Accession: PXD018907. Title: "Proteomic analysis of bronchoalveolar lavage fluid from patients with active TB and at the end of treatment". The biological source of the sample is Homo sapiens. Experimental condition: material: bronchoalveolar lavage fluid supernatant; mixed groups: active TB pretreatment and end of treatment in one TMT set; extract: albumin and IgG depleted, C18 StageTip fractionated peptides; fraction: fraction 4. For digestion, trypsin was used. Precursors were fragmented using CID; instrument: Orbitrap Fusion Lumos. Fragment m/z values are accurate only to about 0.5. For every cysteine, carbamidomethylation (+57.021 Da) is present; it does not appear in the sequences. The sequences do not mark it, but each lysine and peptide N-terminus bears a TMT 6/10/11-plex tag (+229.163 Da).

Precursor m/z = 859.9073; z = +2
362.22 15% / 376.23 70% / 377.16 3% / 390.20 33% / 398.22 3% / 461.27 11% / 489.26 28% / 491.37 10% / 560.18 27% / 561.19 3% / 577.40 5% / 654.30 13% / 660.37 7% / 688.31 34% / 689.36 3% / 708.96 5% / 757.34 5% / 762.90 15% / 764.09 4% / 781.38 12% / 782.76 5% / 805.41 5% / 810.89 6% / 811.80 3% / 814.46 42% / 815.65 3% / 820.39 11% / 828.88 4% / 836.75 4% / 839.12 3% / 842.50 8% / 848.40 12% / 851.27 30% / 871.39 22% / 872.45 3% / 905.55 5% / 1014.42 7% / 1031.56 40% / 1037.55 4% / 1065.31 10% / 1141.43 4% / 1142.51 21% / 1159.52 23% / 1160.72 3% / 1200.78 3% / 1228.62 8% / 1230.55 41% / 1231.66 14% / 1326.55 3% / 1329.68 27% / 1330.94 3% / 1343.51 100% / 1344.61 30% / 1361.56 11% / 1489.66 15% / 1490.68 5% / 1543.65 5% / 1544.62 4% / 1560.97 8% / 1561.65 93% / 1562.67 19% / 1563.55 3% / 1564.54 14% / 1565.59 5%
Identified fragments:
362.22	a_1
376.23	y_1
377.16	y_1 13C
390.20	b_1
461.27	a_2
489.26	b_2
491.37	y_2
560.18	b_3
561.19	b_3 13C
654.30	y_3
660.37	a_4
688.31	b_4
689.36	b_4 13C
814.46	y_4
815.65	y_4 13C
820.39	a_5
848.40	b_5
871.39	y_5
872.45	y_5 13C
905.55	b_6
1014.42	y_6-NH3
1031.56	y_6
1065.31	b_7
1141.43	y_7-H2O
1142.51	y_7-NH3
1159.52	y_7
1160.72	y_7 13C
1228.62	b_8
1230.55	y_8
1231.66	y_8 13C
1326.55	b_9-NH3
1329.68	y_9
1343.51	b_9
1344.61	b_9 13C
Candidate peptides:
* CVAQCGCYDK - 0.99
Mods: only the fixed ones
Mass error: +0.5 ppm
Explained intensity: 69%
Bonds covered: 9 of 9
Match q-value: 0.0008
From protein: Mucin-5B (MUC5B, Q9HC84)
Residues: 1214-1223
Order not fixed by the main ion series: none